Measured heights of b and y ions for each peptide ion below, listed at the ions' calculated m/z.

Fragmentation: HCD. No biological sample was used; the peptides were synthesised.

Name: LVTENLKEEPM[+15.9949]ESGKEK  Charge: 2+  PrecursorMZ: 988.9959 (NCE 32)
213.160 64 b2
276.155 29 y2
314.207 33 b3
404.250 23 y3
443.250 17 b4
461.272 32 y4
548.304 72 y5
557.293 44 b5
654.311 11 y11 2+
670.377 51 b6
677.346 21 y6
715.348 21 b12 2+
758.864 10 b13 2+
767.875 11 y13 2+
787.374 10 b14 2+
851.422 67 b15 2+
882.920 42 y15 2+
915.943 26 b16 2+
921.435 100 y8
927.515 43 b8
932.454 13 y16 2+
1050.477 31 y9
1056.557 84 b9
1179.520 60 y10
1300.645 9 b11
1307.615 66 y11
1420.699 12 y12
1534.742 11 y13

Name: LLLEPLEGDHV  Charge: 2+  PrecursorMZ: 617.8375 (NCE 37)
118.086 2 y1
227.175 100 b2
255.145 50 y2
340.259 8 b3
370.172 8 y3
383.690 13 y7 2+
427.194 33 y4
469.302 2 b4
556.236 27 y5
669.320 17 y6
766.373 83 y7
895.416 7 y8
1008.500 14 y9
1121.584 1 y10

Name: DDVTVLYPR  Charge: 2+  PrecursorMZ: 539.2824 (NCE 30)
175.119 9 y1
231.061 36 b2
272.172 20 y2
324.197 1 y5 2+
330.130 19 b3
431.177 20 b4
435.235 42 y3
548.319 86 y4
643.330 2 b6
647.388 54 y5
748.435 100 y6
847.504 11 y7